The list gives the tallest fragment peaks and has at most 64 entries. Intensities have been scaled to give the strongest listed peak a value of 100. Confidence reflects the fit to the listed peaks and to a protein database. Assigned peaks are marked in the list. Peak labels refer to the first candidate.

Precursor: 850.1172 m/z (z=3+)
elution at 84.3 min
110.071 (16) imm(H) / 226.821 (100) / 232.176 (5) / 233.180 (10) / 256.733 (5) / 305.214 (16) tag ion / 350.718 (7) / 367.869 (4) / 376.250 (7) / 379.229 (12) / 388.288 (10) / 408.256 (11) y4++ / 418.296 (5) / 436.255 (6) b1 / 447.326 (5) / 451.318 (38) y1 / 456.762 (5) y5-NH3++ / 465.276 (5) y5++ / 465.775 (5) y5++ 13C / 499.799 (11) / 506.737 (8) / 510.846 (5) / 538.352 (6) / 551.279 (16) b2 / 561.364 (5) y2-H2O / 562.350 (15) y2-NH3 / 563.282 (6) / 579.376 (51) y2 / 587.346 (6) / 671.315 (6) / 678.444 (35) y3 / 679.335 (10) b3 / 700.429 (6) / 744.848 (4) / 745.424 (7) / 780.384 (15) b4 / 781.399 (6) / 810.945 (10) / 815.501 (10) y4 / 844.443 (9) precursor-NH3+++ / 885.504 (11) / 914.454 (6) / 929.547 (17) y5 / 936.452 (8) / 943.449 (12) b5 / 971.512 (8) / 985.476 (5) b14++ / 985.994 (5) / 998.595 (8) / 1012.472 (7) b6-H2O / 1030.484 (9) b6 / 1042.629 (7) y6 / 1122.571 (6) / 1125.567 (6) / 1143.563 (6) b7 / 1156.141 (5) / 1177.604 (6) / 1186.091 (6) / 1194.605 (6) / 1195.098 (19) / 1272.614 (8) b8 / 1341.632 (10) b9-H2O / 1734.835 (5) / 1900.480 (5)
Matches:
1. (+304.21)-MDQTYSLESFLNHVQK(+304.21) | confident
Modified residues: a TMTpro tag on the N-terminus and a TMTpro tag on K16
Molecular formula: C101[13C]14H180N24[15N]4O34S
Explained intensity: 49%
Bond coverage: 14 of 15
Residues whose order the peaks leave open: S9-F10

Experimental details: Digestion of the proteins employed trypsin. Source instrument: Orbitrap Fusion Lumos.